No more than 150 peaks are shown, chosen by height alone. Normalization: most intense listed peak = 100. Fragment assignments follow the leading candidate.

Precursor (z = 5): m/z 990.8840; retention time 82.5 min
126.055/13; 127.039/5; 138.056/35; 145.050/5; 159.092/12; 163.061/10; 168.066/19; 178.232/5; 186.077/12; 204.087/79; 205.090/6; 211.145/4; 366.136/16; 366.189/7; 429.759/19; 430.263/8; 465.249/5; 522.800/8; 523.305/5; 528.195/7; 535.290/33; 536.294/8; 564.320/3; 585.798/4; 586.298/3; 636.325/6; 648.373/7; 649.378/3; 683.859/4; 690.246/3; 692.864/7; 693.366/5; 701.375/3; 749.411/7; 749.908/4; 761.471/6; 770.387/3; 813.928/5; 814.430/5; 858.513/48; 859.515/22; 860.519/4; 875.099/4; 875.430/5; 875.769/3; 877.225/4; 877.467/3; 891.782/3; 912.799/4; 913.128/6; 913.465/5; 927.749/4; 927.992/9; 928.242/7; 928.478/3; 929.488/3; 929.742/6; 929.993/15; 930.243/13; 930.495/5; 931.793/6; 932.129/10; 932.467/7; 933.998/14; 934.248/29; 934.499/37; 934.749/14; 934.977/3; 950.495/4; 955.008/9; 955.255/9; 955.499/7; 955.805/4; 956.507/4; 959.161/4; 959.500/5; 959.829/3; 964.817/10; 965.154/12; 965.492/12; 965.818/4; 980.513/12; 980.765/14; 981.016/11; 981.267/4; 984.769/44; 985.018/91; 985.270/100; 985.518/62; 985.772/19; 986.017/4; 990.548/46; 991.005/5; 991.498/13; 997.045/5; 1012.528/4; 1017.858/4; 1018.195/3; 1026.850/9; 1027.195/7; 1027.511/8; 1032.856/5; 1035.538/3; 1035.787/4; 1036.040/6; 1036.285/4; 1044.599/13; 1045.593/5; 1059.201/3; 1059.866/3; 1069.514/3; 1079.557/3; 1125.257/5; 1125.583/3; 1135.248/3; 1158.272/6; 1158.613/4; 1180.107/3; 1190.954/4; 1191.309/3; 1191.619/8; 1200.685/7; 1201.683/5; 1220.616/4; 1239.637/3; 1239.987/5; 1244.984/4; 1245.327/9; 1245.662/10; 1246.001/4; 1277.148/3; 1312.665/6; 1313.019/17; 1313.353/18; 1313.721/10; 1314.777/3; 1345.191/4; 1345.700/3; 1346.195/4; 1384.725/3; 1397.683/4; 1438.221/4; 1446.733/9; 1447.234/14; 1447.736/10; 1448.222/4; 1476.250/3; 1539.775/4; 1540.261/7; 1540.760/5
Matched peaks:
535.290 → y5
648.373 → y6 +L
858.513 → y8 +PL
429.759 → y8(2+)
1044.599 → y9 +W
522.800 → y9(2+)
1200.685 → y11 +GV
997.045 → y18(2+)
465.249 → b4
564.320 → b5 +V
701.375 → b6 +H
585.798 → b10(2+)
636.325 → b11(2+) +T
1384.725 → b12 +L
692.864 → b12(2+)
749.411 → b13(2+) +L
813.928 → b14(2+) +E
1345.191 → b24(2+)
1438.221 → b25(2+) +W
959.161 → b25(3+)
683.859 → b12-18(2+)
1069.514 → b19-17(2+)
138.056 → oxonium HexNAc fragment
168.066 → oxonium HexNAc-2H2O
186.077 → oxonium HexNAc-H2O
204.087 → oxonium HexNAc
366.136 → oxonium HexHexNAc
528.195 → oxonium Hex2HexNAc
933.998 → Y0(4+)
984.769 → Y1(4+)
1035.538 → Y2(4+)
1244.984 → Y0(3+)
1312.665 → Y1(3+)
211.145 → internal PL
159.092 → imm(W)
205.090 → oxonium HexNAc iso1
430.263 → y8(2+) iso1
523.305 → y9(2+) iso1
536.294 → y5 iso1
586.298 → b10(2+) iso1
649.378 → y6 iso1
693.366 → b12(2+) iso1
749.908 → b13(2+) iso1
814.430 → b14(2+) iso1
859.515 → y8 iso1
860.519 → y8 iso2
934.248 → Y0(4+) iso1
934.499 → Y0(4+) iso2
934.749 → Y0(4+) iso3
959.500 → b25(3+) iso1
959.829 → b25(3+) iso2
985.018 → Y1(4+) iso1
985.270 → Y1(4+) iso2
985.518 → Y1(4+) iso3
1035.787 → Y2(4+) iso1
1036.040 → Y2(4+) iso2
1036.285 → Y2(4+) iso3
1201.683 → y11 iso1
1245.327 → Y0(3+) iso1
1245.662 → Y0(3+) iso2
1246.001 → Y0(3+) iso3
1345.700 → b24(2+) iso1
1346.195 → b24(2+) iso2
Proposed peptide: DIHVVHFHGQTLLEN(+1216.42)GTQQHQLGVWPLLPGSFK isolated at M+1
Match confidence: high, 90%
Modifications: an N-glycan of composition HexNAc2Hex5 on N15 | Formula: C218H334N50O81 | Calculated mass: 4948.3553 Da | Explained intensity: 60% | Backbone bonds with an ion: 14 of 32 | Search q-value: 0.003 | Observed mass: 4949.384 Da (M+1 peak) | Order taken from the database: D1-V4, F7-Q10, G16-L22, G23-V24, P26-L27, P29-K33

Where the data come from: Digestion was done with trypsin. Acquisition details: instrument Orbitrap Fusion Lumos, fragmentation HCD.